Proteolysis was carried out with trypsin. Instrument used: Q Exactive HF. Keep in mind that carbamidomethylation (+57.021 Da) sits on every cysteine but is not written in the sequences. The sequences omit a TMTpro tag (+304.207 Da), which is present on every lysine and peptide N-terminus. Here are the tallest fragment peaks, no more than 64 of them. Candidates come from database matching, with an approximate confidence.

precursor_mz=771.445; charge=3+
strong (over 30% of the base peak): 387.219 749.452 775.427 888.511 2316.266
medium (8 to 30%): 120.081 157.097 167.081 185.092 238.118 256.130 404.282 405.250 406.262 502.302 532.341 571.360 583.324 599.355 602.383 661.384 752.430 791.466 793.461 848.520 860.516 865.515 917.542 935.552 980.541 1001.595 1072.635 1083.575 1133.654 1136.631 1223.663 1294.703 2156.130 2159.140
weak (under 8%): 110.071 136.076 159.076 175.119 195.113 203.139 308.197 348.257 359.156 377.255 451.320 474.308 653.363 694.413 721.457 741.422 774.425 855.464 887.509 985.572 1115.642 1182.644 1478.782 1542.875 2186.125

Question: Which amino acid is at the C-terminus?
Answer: Residue: leucine or isoleucine (L/I).

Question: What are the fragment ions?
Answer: 203.139 is y2+ +AL | 694.413 is y7+ | 791.466 is y8+ +P | 888.511 is y9+ +P | 985.572 is y10+ +P | 406.262 is b1+ +T | 602.383 is b3+ +PV | 749.452 is b4+ +F | 848.520 is b5+ +V | 935.552 is b6+ +S | 1133.654 is b8+ +PT | 917.542 is b6-H2O+ | 1115.642 is b8-H2O+ | 721.457 is a4+ | 238.118 is internal-PSA-H2O | 256.130 is internal-PSA | 308.197 is internal-PPL | 405.250 is internal-PPPL | 502.302 is internal-PPPPL | 583.324 is internal-PPPPPP | 599.355 is internal-PPPPPL | 120.081 is imm(F)

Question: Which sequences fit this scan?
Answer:
#1 TPVFVSPTPPPPPPPLPSAL | very high

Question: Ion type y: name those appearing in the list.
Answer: y2, y7, y8, y9 and y10.

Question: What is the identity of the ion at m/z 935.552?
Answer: Peak m/z 935.552 -> b6+: the first 6 residues (TPVFVS), charge 1+.